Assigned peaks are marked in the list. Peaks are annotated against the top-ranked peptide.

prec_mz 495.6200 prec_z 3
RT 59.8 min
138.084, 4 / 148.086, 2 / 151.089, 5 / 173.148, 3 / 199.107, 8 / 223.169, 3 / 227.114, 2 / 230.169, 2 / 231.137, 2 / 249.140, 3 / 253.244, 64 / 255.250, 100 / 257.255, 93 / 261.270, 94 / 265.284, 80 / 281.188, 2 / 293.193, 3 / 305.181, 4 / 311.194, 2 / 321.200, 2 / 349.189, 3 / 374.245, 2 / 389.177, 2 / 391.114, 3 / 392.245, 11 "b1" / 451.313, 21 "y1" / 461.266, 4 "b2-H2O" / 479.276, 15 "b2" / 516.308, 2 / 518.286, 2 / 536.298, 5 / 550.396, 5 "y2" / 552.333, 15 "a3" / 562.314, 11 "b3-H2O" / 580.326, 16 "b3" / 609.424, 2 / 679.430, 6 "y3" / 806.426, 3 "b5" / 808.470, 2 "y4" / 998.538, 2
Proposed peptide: (tmtpro)-SSTPEEVK(tmtpro) [confident, 99%]
Formula: C52[13C]14H111N11[15N]4O22; Theoretical neutral mass: 1483.8379 Da; Error: +0.2 ppm; Matched intensity: 18%; Bonds covered: 7 of 7; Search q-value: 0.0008; Taxon: Cricetulus griseus; Measured neutral mass: 1483.838 Da; Order taken from the database: none

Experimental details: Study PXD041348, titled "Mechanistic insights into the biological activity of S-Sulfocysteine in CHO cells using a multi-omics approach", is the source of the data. Source organism: Cricetulus griseus. The sample: run type: fraction series; strain: CHO-K1 GS; material: cells; extract: tryptic peptides, high pH reversed-phase fraction; fraction: fraction 1. Proteins were subjected to digestion with trypsin. Which instrument? timsTOF Pro.